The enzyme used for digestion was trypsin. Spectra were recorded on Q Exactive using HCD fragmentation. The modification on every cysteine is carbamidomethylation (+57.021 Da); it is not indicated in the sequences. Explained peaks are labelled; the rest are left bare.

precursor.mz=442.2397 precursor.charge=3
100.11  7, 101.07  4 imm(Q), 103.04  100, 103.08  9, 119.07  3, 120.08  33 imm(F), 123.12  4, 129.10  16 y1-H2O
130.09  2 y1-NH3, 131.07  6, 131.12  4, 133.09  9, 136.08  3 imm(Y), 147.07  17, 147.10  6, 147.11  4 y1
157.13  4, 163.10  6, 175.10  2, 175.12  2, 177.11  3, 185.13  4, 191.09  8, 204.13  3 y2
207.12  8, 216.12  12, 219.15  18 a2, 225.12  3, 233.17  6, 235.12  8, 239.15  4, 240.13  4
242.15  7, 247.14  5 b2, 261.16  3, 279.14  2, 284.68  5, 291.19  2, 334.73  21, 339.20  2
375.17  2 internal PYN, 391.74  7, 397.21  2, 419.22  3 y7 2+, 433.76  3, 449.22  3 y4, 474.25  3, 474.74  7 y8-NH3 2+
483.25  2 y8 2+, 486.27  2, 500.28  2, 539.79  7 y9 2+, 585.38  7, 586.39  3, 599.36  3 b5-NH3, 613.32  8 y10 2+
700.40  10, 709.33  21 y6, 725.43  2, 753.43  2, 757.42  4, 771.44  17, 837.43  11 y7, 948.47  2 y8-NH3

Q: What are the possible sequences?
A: VFLQKPYNMGK, very high

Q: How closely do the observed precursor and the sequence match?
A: theoretical_mz=442.2409; error=-2.8 ppm.